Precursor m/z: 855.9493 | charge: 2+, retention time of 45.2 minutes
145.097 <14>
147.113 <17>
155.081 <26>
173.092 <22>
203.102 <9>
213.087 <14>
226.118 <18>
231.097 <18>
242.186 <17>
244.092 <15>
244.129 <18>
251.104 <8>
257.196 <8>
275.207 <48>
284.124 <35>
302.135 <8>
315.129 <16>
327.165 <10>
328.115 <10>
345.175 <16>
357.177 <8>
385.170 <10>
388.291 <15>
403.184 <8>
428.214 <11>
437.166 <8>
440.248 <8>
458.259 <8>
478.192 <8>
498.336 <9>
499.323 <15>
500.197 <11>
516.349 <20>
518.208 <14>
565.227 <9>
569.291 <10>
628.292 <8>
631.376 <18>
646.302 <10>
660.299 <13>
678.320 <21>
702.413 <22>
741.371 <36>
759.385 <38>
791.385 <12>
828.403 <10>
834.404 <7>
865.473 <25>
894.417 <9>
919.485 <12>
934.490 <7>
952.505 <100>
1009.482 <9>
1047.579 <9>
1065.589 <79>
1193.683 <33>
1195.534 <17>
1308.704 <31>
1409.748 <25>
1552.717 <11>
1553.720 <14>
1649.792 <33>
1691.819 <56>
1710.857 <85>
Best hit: ATETDKLSYADQLKK (very strong, 99%)
Mods: none
Precursor mass error: +0.3 ppm
Matched intensity: 74%
Observed mass: 1709.884 Da
Residues the ladder does not order: A1-T2
Assignments: 147.113 [y1]; 275.207 [y2]; 388.291 [y3]; 516.349 [y4]; 631.376 [y5]; 702.413 [y6]; 865.473 [y7]; 952.505 [y8]; 1065.589 [y9]; 1193.683 [y10]; 1308.704 [y11]; 1409.748 [y12]; 173.092 [b2]; 302.135 [b3]; 403.184 [b4]; 518.208 [b5]; 646.302 [b6]; 759.385 [b7]; 1009.482 [b9]; 1195.534 [b11]; 257.196 [y2-H2O]; 498.336 [y4-H2O]; 499.323 [y4-NH3]; 934.490 [y8-H2O]; 1047.579 [y9-H2O]; 155.081 [b2-H2O]; 284.124 [b3-H2O]; 385.170 [b4-H2O]; 500.197 [b5-H2O]; 628.292 [b6-H2O]; 741.371 [b7-H2O]; 828.403 [b8-H2O]; 145.097 [a2]; 203.102 [int. TE-CO]; 213.087 [int. TE-H2O]; 231.097 [int. TE]; 242.186 [int. KL]; 244.092 [int. DQ]; 244.129 [int. DK]; 251.104 [int. SY]; 315.129 [int. ADQ]; 327.165 [int. TDK-H2O]; 345.175 [int. TDK]; 357.177 [int. DQL]; 428.214 [int. ADQL]; 437.166 [int. SYAD]; 458.259 [int. TDKL]; 478.192 [int. YADQ]

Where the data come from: The sample: organism: Cuerna striata; material: spermatostyles (pooled from several males); extract: SDS-PAGE gel slice, in-gel tryptic digest; fraction: gel slice 4. The enzyme used for digestion was trypsin. Data were collected on Orbitrap Fusion Lumos.